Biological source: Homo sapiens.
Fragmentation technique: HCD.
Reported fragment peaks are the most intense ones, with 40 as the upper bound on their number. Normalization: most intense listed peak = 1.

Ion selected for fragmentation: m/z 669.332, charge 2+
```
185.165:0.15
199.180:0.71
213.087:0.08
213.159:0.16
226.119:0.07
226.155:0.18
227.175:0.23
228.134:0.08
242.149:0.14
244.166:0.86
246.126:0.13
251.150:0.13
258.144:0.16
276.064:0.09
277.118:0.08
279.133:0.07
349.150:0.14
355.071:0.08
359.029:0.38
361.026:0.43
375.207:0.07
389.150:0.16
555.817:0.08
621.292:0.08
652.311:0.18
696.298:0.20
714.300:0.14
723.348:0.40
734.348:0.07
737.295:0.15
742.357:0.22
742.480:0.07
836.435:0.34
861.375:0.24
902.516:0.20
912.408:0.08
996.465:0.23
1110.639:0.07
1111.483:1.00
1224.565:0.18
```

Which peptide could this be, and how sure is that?
ILDC[Carbamidomethyl]LANYMPK
Est. probability: 0.99
Other contenders: none

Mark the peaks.
199.18 -> a2; 226.16 -> y2-H2O; 227.18 -> b2; 244.17 -> y2; 276.06 -> internal DC[Carbamidomethyl]; 349.15 -> internal ANY; 375.21 -> y3; 389.15 -> internal LDC[Carbamidomethyl]; 652.31 -> y5; 723.35 -> y6; 836.44 -> y7; 996.47 -> y8; 1111.48 -> y9; 1224.57 -> y10

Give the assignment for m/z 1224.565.
mz=1224.565; ion=y10; description=the last 10 residues (LDCLANYMPK), charge 1+

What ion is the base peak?
What appears at m/z 1111.483 is y9, namely the last 9 residues (DCLANYMPK), charge 1+.

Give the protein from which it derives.
AP-1 complex subunit beta-1 (AP1B1, Q10567), residues 222 to 232.